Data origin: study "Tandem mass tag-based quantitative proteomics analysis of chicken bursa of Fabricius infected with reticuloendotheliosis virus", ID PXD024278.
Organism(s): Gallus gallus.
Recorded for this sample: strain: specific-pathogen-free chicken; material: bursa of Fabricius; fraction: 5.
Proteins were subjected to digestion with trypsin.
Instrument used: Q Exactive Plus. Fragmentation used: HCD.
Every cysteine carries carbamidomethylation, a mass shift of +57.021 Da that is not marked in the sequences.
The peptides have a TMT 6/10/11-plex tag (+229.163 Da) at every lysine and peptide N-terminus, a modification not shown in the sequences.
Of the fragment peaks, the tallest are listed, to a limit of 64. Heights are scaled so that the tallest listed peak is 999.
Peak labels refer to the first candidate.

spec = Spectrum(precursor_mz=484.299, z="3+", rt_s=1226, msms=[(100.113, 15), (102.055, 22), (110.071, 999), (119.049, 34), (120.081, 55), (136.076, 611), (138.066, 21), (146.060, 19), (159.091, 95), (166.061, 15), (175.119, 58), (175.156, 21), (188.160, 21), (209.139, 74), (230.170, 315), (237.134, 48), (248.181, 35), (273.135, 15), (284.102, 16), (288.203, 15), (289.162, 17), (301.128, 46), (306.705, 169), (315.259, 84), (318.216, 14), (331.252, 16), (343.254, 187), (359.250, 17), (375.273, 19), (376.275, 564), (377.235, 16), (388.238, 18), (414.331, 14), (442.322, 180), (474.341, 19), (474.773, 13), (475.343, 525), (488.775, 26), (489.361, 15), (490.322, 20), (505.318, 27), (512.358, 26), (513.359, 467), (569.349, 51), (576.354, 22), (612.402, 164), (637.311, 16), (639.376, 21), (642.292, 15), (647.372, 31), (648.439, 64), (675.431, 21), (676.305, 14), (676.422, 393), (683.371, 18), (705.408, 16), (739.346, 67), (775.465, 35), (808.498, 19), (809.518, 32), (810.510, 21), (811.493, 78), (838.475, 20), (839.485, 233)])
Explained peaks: 376.28: y1 +K, 475.34: y2 +V, 612.40: y3 +H, 306.71: y3^2, 775.47: y4 +Y, 388.24: y4^2, 343.25: b1 +I, 442.32: b2 +V, 513.36: b3 +A, 676.42: b4 +Y, 839.49: b5 +Y, 488.78: b6^2 +H, 359.25: y1-NH3, 315.26: a1, 414.33: a2, 811.49: a5, 209.14: HV-CO internal, 237.13: HV internal, 273.14: YH-CO internal, 301.13: YH internal, 110.07: imm(H), 136.08: imm(Y), 230.17: tag ion
Candidate sequences:
#1 IVAYYHVK (confidence 99%)
Molecular formula: C65[13C]8H113N13[15N]2O15
Monoisotopic mass: 1449.8750 Da
Explained intensity: 83%
Bond coverage: 7 of 7
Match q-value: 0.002